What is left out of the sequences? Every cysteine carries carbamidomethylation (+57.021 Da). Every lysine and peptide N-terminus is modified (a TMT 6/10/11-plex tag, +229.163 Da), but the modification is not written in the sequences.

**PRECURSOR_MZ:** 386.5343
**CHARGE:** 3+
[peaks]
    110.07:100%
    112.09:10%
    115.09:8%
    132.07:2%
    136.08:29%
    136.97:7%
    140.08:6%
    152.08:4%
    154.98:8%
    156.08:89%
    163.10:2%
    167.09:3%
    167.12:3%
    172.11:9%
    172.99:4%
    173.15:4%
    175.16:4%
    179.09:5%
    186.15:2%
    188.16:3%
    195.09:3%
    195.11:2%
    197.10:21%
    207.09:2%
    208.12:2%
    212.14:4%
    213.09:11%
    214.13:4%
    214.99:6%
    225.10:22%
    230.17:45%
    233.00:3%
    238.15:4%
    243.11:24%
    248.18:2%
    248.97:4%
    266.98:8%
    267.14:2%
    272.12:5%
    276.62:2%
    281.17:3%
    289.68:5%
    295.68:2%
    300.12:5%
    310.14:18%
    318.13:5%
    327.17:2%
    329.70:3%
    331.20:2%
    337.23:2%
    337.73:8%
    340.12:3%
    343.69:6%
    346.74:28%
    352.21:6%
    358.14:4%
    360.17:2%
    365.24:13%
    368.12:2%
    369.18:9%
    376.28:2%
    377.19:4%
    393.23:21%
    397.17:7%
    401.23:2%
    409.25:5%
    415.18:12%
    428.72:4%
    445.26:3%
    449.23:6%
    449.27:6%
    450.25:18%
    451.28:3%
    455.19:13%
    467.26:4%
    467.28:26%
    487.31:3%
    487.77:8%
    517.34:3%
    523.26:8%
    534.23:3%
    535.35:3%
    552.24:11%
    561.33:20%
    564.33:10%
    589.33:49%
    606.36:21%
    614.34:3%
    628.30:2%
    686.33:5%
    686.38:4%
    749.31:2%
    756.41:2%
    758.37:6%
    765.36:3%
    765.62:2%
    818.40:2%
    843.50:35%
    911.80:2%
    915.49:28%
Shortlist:
#1 YGRPPDSH	0.99
Modifications: only the fixed ones; Molecular formula: C48[13C]4H77N14[15N]O15; Precursor mass error: -1.5 ppm; Explained intensity: 59%; Bonds covered: 7 of 7; From protein: Serine/arginine-rich splicing factor 2 (Srsf2, Q62093); Taxon: Mus musculus; Peptide ends: one end was not made by the enzyme; Order taken from the database: none
Interpreted peaks:
156.08 → y1
243.11 → y2
358.14 → y3
455.19 → y4
552.24 → y5
276.62 → y5^2+
765.36 → y7
393.23 → b1
450.25 → b2
606.36 → b3
352.21 → b4^2+
915.49 → b6
225.10 → y2-H2O
340.12 → y3-H2O
534.23 → y5-H2O
589.33 → b3-NH3
686.38 → b4-NH3
343.69 → b4-NH3^2+
365.24 → a1
167.12 → int. PP-CO
195.11 → int. PP
213.09 → int. PD
214.13 → int. GR
300.12 → int. PDS
310.14 → int. PPD
397.17 → int. PPDS
110.07 → immonium H
112.09 → immonium R-NH3
136.08 → immonium Y
230.17 → whole tag

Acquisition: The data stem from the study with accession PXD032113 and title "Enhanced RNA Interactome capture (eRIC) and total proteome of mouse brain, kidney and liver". Source species: Mus musculus. Sample details: strain: C57BL/6J; genotype: wild type. Protease for the digest: trypsin. These spectra were measured on Orbitrap Fusion Lumos.